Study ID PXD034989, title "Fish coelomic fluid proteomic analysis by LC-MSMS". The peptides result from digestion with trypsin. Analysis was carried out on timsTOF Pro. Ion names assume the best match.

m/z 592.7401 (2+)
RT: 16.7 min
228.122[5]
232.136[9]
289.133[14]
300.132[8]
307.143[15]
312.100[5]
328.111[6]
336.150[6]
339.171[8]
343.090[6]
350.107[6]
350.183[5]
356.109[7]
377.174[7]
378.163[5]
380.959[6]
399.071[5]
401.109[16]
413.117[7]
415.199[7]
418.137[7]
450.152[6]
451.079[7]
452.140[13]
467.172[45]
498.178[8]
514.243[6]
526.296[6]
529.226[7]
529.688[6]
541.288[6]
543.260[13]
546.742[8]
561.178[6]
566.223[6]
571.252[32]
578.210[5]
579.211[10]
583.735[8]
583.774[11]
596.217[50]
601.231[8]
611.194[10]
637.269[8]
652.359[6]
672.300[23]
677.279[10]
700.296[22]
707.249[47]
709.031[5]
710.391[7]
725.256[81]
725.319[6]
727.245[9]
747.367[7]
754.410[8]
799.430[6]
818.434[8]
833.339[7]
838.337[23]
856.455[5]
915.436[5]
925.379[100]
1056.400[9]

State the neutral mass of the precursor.
That works out to 1183.466 Da: (m/z − 1.00728) × 2.

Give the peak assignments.
289.133 → y2-H2O
307.143 → y2
450.152 → y3-NH3
467.172 → y3
571.252 → b5-H2O
578.210 → y4-H2O
583.735 → precursor-H2O 2+
596.217 → y4
700.296 → b6-H2O
707.249 → y5-H2O
725.256 → y5
838.337 → y6
925.379 → y7
1056.400 → y8

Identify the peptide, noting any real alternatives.
QMSIEEC[Carbamidomethyl]C[Carbamidomethyl]K, near certain, 99%

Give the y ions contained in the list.
y2, y3, y4, y5, y6, y7 and y8.

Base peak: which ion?
The peak at m/z 925.379 is assigned to y7, which represents the last 7 residues (SIEECCK), charge 1+.

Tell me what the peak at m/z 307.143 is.
m/z 307.143: y2, the last 2 residues (CK), charge 1+.